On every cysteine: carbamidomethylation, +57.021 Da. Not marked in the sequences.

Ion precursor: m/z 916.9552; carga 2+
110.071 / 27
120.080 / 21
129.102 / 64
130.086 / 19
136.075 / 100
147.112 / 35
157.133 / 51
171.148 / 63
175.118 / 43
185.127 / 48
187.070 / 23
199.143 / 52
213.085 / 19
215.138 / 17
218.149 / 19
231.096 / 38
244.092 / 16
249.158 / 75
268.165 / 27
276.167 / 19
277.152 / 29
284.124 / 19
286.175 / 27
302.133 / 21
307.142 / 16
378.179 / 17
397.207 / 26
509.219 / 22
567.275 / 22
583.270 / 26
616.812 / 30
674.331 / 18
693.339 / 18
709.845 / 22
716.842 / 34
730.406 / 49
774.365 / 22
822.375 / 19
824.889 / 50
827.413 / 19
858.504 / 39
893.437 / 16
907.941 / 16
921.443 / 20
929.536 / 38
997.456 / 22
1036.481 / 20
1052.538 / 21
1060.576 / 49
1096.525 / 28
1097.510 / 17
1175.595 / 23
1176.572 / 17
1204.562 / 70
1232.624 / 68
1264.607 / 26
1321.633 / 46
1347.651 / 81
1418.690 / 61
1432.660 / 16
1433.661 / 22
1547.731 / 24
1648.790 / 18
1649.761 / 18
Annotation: y(1) = 175.118, y(6) = 730.406, y(7) = 858.504, y(8) = 929.536, y(9) = 1060.576, y(10) = 1175.595, y(11) = 1232.624, y(11)^2 = 616.812, y(12) = 1347.651, y(12)^2 = 674.331, y(13) = 1418.690, y(13)^2 = 709.845, y(14) = 1547.731, y(14)^2 = 774.365, y(15) = 1648.790, y(15)^2 = 824.889, b(2) = 185.127, b(3) = 286.175, b(3)-H2O = 268.165, b(4)-H2O = 397.207, b(6)-H2O = 583.270, a(2) = 157.133, p-H2O^2 = 907.941, AD internal = 187.070, TE-H2O internal = 213.085, LT internal = 215.138, TE internal = 231.096, ADG internal = 244.092, TEA-H2O internal = 284.124, TEA internal = 302.133
Suggested sequence: ALTEADGDMAKAEEILR 99%
Error: -1.5 ppm
Explained intensity: 49%
Bond coverage: 11 of 16
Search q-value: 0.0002
Measured neutral mass: 1831.896 Da
Residues the ladder does not order: A1-L2, A12-L16

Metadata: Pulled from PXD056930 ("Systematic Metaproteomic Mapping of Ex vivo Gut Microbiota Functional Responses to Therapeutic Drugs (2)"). Sample conditions: organism: human gut metagenome; material: feces (ex vivo cultured gut microbiota). The peptides come from proteins digested with trypsin. Measured on Orbitrap Exploris 480 (HCD).